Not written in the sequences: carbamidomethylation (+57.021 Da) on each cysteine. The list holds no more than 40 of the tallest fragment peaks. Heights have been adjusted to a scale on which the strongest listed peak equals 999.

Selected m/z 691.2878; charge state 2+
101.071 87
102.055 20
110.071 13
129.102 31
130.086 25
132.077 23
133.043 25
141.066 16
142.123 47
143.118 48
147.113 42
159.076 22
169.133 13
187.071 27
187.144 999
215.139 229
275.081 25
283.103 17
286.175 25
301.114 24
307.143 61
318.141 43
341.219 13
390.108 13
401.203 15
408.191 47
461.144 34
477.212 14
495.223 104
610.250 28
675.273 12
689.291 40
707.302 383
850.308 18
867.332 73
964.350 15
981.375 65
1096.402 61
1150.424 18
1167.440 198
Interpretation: TIADNCPDSTCK, 0.99
Calculated monoisotopic mass: 1380.5650 Da
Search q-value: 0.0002
Source protein: Catenin alpha-1 (ctnna1, A0A671TZE5)
Taxon: Sparus aurata
Fragment assignments:
101.071 87 ?
102.055 20 ?
110.071 13 ?
129.102 31 y1-H2O
130.086 25 y1-NH3
132.077 23 ?
133.043 25 immonium C(cam)
141.066 16 ?
142.123 47 ?
143.118 48 ?
147.113 42 y1
159.076 22 int AD-CO
169.133 13 ?
187.071 27 int AD
187.144 999 a2
215.139 229 b2
275.081 25 int NC
283.103 17 ?
286.175 25 b3
301.114 24 int ADN
307.143 61 y2
318.141 43 ?
341.219 13 ?
390.108 13 int DNC
401.203 15 b4
408.191 47 y3
461.144 34 int ADNC
477.212 14 y4-H2O
495.223 104 y4
610.250 28 y5
675.273 12 b6
689.291 40 y6-H2O
707.302 383 y6
850.308 18 y7-NH3
867.332 73 y7
964.350 15 y8-NH3
981.375 65 y8
1096.402 61 y9
1150.424 18 ?
1167.440 198 y10

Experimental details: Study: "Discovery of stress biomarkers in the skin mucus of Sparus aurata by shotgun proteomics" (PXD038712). In terms of species, the sample is from Sparus aurata. Experimental condition: material: skin mucus; treatment: hypoxia. The protein sample was treated with trypsin for digestion. Acquired on Q Exactive.